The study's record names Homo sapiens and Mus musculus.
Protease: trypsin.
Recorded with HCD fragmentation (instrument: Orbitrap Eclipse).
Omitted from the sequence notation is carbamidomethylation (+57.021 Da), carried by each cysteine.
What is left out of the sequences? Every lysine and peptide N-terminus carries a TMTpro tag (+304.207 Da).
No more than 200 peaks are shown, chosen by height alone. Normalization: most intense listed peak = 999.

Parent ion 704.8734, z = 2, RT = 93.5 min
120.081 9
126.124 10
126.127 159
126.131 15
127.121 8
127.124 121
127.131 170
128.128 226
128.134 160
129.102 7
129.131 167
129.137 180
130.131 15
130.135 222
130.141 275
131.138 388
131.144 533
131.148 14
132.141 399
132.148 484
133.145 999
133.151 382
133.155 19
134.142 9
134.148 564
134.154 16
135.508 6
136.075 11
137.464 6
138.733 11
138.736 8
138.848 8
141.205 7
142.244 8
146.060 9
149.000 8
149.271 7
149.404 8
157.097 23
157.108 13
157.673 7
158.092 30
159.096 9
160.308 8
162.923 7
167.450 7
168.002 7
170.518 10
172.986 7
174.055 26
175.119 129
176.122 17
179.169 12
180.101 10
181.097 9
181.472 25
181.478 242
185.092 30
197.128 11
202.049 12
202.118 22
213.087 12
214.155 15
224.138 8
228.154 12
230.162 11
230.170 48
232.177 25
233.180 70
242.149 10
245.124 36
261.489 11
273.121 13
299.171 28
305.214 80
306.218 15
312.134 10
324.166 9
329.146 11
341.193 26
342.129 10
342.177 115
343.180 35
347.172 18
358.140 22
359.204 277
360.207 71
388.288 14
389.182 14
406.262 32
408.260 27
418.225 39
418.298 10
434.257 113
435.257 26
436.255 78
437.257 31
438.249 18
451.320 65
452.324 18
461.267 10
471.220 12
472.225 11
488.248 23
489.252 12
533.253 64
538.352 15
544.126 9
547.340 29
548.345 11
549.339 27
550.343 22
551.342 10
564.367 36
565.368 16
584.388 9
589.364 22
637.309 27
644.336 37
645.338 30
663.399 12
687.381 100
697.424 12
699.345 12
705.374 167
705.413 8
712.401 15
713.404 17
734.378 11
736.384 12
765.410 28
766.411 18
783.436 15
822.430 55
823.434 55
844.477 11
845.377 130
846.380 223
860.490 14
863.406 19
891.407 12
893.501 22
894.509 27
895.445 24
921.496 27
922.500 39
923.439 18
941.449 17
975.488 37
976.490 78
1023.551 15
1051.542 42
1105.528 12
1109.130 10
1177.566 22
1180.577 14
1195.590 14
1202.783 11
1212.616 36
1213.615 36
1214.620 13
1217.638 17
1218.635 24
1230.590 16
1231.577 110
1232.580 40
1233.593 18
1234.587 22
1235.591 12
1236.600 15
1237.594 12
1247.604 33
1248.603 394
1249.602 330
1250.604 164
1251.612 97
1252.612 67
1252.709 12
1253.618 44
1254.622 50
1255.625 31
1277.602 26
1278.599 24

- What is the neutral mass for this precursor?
  Computed: 1407.732 Da. Method: (m/z − 1.00728) × 2.

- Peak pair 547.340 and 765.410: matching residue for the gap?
  gap=218.070; residue=tryptophan (W) with dioxidation; residue mass=218.069

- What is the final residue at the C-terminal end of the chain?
  R = arginine.

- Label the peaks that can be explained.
  126.124 reporter ion | 126.127 reporter ion | 126.131 reporter ion | 127.121 reporter ion | 127.124 reporter ion | 127.131 reporter ion | 128.128 reporter ion | 128.134 reporter ion | 129.131 reporter ion | 129.137 reporter ion | 130.131 reporter ion | 130.135 reporter ion | 130.141 reporter ion | 131.138 reporter ion | 131.144 reporter ion | 131.148 reporter ion | 132.141 reporter ion | 132.148 reporter ion | 133.145 reporter ion | 133.151 reporter ion | 133.155 reporter ion | 134.142 reporter ion | 134.148 reporter ion | 134.154 reporter ion | 157.108 y1-H2O+ | 158.092 y1-NH3+ | 159.096 y1-NH3+ 13C | 175.119 y1+ | 176.122 y1+ 13C | 245.124 y2-NH3+ | 305.214 cleaved tag | 306.218 cleaved tag 13C | 341.193 y3-H2O+ | 342.177 y3-NH3+ | 343.180 y3-NH3+ 13C | 359.204 y3+ | 360.207 y3+ 13C | 389.182 int(IW[Dioxidation]G) | 406.262 a1+ | 434.257 b1+ | 435.257 b1+ 13C | 471.220 y4-NH3+ | 488.248 y4+ | 489.252 y4+ 13C | 547.340 b2+ | 548.345 b2+ 13C | 644.336 y6+ | 645.338 y6+ 13C | 765.410 b3+ | 766.411 b3+ 13C | 822.430 b4+ | 823.434 b4+ 13C | 845.377 y7-NH3+ | 893.501 a5+ | 921.496 b5+ | 975.488 y8+

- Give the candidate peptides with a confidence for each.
  EIW[Dioxidation]GVEPSR
ID confidence: 90%
Alternatives: n/a

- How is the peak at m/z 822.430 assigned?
  What appears at m/z 822.430 is b4+, namely the first 4 residues (EIWG), charge 1+.

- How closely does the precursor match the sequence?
  The calculated m/z is 704.8732, so the error is +0.3 ppm.

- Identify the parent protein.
  Glycogen phosphorylase, muscle form (PYGM, P11217, Homo sapiens), residues 824 to 832; it is shared, with other genes numbering 2.